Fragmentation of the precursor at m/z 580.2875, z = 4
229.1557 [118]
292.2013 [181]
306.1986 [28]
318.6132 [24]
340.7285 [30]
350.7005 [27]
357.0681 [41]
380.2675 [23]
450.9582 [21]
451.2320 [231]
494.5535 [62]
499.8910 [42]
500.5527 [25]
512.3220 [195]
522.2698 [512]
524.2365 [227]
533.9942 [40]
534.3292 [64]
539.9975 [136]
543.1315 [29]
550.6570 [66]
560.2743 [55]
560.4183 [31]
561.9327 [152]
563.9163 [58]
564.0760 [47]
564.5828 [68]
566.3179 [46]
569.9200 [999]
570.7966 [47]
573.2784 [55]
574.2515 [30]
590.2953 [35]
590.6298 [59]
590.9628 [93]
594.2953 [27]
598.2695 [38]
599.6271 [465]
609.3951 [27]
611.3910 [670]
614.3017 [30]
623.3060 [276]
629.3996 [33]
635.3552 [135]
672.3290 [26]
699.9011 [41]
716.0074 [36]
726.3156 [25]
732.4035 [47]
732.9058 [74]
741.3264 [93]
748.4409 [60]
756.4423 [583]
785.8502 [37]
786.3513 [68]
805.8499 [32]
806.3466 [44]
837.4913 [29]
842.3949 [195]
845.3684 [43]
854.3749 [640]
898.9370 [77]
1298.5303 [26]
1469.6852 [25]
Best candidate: IRELVPESQAYMDLLAFER + a calcium ion in place of two protons (+37.947 Da) (site open), probability 0.90
Observed mass: 2317.121 Da
Fragment assignments:
ion	m/z
b5 2+	306.1986
y3	451.2320
b4	512.3220
y4	522.2698
y9 2+	598.2695
b5	611.3910
y5	635.3552
y12 2+	741.3264
y6	748.4409
b13 2+	785.8502
b13 2+ iso1	786.3513
y13 2+	805.8499
y13 2+ iso1	806.3466
b7	837.4913
b14 2+	842.3949
y14-H2O 2+	845.3684
y14 2+	854.3749
b15 2+	898.9370

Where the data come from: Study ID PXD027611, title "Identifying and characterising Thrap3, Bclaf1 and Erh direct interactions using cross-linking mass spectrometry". Organism(s): Mus musculus. The sample: strain: mouse embryonic stem cells; material: nuclear extract; treatment: DSSO cross-linking; extract: anti-ARID1A immunoprecipitation, high-pH reversed-phase fractionated. The protein sample was treated with trypsin for digestion. Fragmentation by CID; spectra measured on Orbitrap Fusion Lumos.